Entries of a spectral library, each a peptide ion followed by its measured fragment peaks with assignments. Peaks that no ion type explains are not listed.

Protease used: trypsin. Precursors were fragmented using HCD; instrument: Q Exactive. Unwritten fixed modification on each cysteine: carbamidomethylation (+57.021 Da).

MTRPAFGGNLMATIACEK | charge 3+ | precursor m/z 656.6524
120.081:38 <immonium F>
129.102:41 <y1-H2O>
130.086:10 <y1-NH3>
133.043:5 <immonium C(cam)>
141.102:10 <internal PA-CO>
147.113:18 <y1>
157.134:15 <internal IA-CO>
169.097:10 <internal PA>
185.129:5 <internal IA>
187.144:13 <internal TI-CO>
197.129:11 <internal TI-H2O>
200.139:10 <internal NL-CO>
215.139:18 <internal TI>
217.138:6 <internal LM-CO>
228.134:10 <internal NL>
229.094:6 <internal GGN>
232.075:11 <internal AC>
245.132:4 <internal LM>
258.145:16 <y2-H2O>
262.085:4 <internal CE-CO>
268.166:12 <internal ATI-H2O>
276.155:12 <y2>
286.175:5 <internal ATI>
290.080:9 <internal CE>
357.213:7 <internal ATIA>
361.116:9 <internal ACE>
376.161:4 <internal FGGN>
381.194:7 <b7²⁺>
389.195:13 <b3>
419.159:7 <y3-NH3>
436.186:37 <y3>
466.724:10 <b9²⁺>
507.224:56 <y4>
523.266:16 <b10²⁺>
557.289:6 <b5>
620.312:24 <y5>
676.355:4 <a6>
704.359:11 <b6>
721.353:31 <y6>
761.371:5 <b7>
774.379:11 <y7-H2O>
792.392:58 <y7>
818.390:20 <b8>
904.449:20 <a9>
905.439:12 <y8-H2O>
923.429:31 <y8>
932.439:100 <b9>
1017.532:36 <a10>
1045.528:22 <b10>
Assignment confidence: confident